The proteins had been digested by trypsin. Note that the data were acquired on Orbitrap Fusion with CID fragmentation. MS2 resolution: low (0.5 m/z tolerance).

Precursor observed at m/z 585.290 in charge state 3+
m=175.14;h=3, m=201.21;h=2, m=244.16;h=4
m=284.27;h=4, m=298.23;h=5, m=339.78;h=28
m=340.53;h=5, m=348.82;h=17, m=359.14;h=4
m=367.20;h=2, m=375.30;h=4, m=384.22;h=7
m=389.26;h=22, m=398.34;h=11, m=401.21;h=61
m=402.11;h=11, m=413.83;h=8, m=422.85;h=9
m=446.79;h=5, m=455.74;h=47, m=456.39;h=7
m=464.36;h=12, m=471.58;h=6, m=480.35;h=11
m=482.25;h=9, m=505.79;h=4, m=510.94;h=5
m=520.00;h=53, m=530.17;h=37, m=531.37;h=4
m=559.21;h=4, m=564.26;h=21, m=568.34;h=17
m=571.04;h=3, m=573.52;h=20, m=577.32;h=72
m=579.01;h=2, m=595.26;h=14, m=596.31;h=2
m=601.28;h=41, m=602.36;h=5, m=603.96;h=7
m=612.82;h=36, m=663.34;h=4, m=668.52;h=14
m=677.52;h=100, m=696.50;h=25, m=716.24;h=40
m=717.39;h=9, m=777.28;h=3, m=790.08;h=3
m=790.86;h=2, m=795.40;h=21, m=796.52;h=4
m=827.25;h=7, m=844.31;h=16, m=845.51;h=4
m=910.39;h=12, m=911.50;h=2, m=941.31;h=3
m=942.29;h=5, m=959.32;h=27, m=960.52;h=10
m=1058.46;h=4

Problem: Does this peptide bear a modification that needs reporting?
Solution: Yes, as follows: a TMT 6/10/11-plex tag on the N-terminus.

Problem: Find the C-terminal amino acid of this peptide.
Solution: R, that is, arginine.

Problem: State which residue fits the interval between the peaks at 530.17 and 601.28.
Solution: Peak-to-peak difference 71.11; matches alanine (A), residue mass 71.04.

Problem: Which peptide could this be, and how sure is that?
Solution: [+229.1629]-HDLTVDQDAEPER (0.99)

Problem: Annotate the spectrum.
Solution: y1 (175.14), y3 (401.21), y3++ (201.21), y4 (530.17), y5 (601.28), y6 (716.24), y7 (844.31), y7++ (422.85), y8 (959.32), y8++ (480.35), y9 (1058.46), b1 (367.20), b2 (482.25), b3 (595.26), b3++ (298.23), b4++ (348.82), b5 (795.40), b5++ (398.34), b6 (910.39), b6++ (455.74), b7++ (520.00), b8++ (577.32), b9++ (612.82), b10++ (677.52), y7-NH3 (827.25), y8-H2O (941.31), y8-NH3 (942.29), b4-H2O++ (339.78), b5-H2O (777.28), b8-H2O++ (568.34), y3 iso1 (402.11), b3 iso1 (596.31), y5 iso1 (602.36), y6 iso1 (717.39), b5 iso1 (796.52), y7 iso1 (845.51), b6 iso1 (911.50)

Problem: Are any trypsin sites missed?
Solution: It has none.

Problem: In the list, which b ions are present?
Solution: b1, b2, b3, b4, b5, b6, b7, b8, b9 and b10.

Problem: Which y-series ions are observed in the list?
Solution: y1, y3, y4, y5, y6, y7, y8 and y9.